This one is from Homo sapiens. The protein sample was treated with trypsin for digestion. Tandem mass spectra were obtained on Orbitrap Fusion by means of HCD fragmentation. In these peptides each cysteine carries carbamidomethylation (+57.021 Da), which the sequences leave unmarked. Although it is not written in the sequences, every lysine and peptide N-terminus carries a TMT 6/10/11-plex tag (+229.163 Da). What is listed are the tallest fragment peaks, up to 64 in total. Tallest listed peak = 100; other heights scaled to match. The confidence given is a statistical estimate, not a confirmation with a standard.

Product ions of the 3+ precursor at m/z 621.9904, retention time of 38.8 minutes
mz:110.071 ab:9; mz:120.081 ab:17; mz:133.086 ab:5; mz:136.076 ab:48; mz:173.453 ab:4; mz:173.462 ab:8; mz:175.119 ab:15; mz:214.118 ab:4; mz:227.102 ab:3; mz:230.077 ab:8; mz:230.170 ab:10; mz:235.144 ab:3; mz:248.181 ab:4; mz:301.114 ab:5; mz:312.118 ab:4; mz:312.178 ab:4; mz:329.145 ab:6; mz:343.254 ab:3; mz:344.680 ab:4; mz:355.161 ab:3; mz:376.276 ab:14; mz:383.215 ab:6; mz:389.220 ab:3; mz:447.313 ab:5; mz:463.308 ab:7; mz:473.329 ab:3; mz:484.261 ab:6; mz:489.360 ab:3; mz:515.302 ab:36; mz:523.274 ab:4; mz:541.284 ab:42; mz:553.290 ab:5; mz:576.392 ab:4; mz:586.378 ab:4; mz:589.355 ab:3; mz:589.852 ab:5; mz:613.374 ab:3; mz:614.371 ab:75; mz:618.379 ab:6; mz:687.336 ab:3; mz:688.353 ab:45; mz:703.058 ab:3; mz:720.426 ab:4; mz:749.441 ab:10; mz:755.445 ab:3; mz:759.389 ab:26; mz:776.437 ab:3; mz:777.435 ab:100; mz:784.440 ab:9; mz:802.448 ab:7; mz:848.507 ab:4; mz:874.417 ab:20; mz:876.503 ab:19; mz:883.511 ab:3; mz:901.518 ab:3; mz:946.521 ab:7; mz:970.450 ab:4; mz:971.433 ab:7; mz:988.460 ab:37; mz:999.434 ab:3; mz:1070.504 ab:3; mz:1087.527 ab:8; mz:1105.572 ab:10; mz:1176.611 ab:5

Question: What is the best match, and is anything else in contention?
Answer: LGDVYVNDAFGTAHR (very high)

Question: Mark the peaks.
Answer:
mz,ion
777.435,b5
614.371,b4
136.076,imm. Y
688.353,y6
541.284,y5
988.460,y9
515.302,b3
759.389,y7
874.417,y8
876.503,b6
120.081,imm. F
175.119,y1
230.170,tag ion
1105.572,b8
749.441,a5
110.071,imm. H
1087.527,y10
230.077,int(ND)
971.433,y9-NH3
484.261,y4
383.215,y3
329.145,int(VND)
1176.611,b9
301.114,int(NDA)
214.118,int(VN)
344.680,y6++
970.450,y9-H2O
312.178,y2
523.274,y5-H2O
586.378,a4
848.507,a6
343.254,b1
1070.504,y10-NH3

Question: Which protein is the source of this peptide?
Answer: Phosphoglycerate kinase 1 (PGK1, P00558), residues 157 to 171; it is shared, with other genes numbering 1.

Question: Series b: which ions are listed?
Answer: b1, b3, b4, b5, b6, b8 and b9.

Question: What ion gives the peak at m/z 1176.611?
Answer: The peak at m/z 1176.611 is b9: the first 9 residues (LGDVYVNDA), charge 1+.

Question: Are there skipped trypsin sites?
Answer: None.